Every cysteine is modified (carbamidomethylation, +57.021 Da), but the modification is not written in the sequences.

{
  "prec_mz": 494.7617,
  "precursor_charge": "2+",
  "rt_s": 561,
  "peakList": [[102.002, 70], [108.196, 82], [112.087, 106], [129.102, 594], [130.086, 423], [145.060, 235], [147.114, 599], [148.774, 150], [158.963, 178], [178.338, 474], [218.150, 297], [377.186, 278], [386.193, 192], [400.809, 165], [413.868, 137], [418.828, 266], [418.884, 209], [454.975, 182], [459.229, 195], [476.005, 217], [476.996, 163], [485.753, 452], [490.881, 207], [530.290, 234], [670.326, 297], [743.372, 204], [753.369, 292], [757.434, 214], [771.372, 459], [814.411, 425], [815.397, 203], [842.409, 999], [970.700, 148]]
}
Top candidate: SGSARPNTAK
Conf.: very strong, 99%
Molecular formula: C39H69N15O15 | Monoisotopic mass: 987.5098 Da | Precursor mass error: -0.9 ppm | Intensity explained: 67% | Cleavages seen: 6 of 9 | Protein: Large ribosomal subunit protein uL11 (rplK, Q9KV34) | Species: Vibrio cholerae | Order not fixed by the main ion series: S1-G2, A4-R5, P6-N7
Annotated peaks: 112.087 [immonium R-NH3], 129.102 [y1-H2O], 130.086 [y1-NH3], 145.060 [b2], 147.114 [y1], 218.150 [y2], 377.186 [b8-H2O++], 386.193 [b8++], 459.229 [b5], 485.753 [precursor-H2O++], 530.290 [y5], 670.326 [b7], 753.369 [b8-H2O], 757.434 [y7], 771.372 [b8], 814.411 [a9], 842.409 [b9]

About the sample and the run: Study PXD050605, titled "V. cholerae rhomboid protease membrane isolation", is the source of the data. Source organism: Vibrio cholerae O1 biovar El Tor str. N16961. Sample conditions: strain: N16961; material: membrane fraction; fraction: gel band 10. The peptides result from digestion with trypsin. Instrument of acquisition: Orbitrap Fusion Lumos.